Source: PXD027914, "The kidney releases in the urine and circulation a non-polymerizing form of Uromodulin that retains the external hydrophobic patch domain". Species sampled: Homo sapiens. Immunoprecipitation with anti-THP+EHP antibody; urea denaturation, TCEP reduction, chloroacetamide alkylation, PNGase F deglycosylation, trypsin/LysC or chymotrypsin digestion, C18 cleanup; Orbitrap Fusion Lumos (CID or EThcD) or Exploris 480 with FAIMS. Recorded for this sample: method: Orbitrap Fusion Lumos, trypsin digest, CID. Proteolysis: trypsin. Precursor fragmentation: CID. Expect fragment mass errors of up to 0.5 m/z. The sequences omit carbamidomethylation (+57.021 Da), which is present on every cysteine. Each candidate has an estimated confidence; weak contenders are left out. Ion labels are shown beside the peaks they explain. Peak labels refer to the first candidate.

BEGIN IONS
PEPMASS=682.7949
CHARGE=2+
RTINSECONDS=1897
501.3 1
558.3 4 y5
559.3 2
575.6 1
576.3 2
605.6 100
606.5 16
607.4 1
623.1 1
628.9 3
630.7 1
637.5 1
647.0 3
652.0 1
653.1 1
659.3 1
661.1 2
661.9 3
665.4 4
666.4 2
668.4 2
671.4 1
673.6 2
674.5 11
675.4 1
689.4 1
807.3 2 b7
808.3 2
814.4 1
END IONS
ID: DVN[Deamidated]CSVMGPQEK (75%); or something unlisted (25%)